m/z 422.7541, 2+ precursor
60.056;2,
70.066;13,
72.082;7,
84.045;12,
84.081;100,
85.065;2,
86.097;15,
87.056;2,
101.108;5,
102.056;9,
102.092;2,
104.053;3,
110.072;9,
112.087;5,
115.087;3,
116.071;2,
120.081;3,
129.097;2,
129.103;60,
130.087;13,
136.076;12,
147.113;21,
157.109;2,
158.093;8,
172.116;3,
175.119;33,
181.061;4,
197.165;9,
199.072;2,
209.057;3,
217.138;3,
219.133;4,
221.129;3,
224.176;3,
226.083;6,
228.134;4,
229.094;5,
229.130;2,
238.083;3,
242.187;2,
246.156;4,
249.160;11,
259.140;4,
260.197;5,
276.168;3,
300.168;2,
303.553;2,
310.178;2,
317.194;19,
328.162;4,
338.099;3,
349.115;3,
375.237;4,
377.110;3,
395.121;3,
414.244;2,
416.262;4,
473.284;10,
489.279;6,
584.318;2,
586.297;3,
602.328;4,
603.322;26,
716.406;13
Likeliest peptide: KLNNVTR
Certainty: 0.99
Modified residues: none
Monoisotopic mass: 843.4926 Da
Error: +1.2 ppm
Share of listed intensity explained: 46%
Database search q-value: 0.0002
From protein: Protein translocase subunit SecY (secY, Q99S39)
Protein positions: 109-115
Species: Staphylococcus aureus
Residues whose order the peaks leave open: none
Peak identities: [(72.082, "imm(V)"), (84.081, "imm(K-NH3)"), (86.097, "imm(L/I)"), (87.056, "imm(N)"), (101.108, "a1+"), (112.087, "imm(R-NH3)"), (157.109, "y1-H2O+"), (158.093, "y1-NH3+"), (175.119, "y1+"), (224.176, "b2-H2O+"), (242.187, "b2+"), (259.140, "y2-NH3+"), (276.168, "y2+"), (328.162, "internal NNV"), (375.237, "y3+"), (414.244, "precursor-NH3++"), (489.279, "y4+"), (586.297, "y5-NH3+"), (603.322, "y5+"), (716.406, "y6+")]

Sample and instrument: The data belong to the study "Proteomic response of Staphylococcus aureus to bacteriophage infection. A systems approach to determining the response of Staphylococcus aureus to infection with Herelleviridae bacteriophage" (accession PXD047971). The sample derives from Staphylococcus aureus. enzyme=trypsin. Data were collected on Q Exactive HF.